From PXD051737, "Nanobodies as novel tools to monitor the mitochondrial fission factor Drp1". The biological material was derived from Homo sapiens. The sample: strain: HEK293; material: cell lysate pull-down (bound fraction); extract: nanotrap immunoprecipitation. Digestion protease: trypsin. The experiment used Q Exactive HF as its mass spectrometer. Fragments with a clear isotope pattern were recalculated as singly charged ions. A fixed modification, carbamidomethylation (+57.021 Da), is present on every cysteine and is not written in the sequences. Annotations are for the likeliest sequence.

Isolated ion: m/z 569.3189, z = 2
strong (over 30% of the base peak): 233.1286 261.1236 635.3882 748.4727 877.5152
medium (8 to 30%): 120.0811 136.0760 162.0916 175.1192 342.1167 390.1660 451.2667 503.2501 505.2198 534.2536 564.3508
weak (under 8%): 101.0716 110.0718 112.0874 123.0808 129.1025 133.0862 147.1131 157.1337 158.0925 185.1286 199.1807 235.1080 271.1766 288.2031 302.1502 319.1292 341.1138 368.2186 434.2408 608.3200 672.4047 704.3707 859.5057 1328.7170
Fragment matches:
112.0874  R-17 immonium
136.0760  Y immonium
157.1337  int(LA-28)
158.0925  y1-17
175.1192  y1
185.1286  int(LA)
233.1286  a2
261.1236  b2
271.1766  y2-17
288.2031  y2
390.1660  b3
434.2408  y3-17
451.2667  y3
503.2501  b4
564.3508  y4
635.3882  y5
748.4727  y6
859.5057  y7-18
877.5152  y7
Best match: (+26.02)-AYELALYLR
Reliability: 85%
Not ruled out: none close
Monoisotopic mass: 1136.6230 Da
Mass error: +0.2 ppm
Species: Homo sapiens
Order not fixed by the main ion series: A1-Y2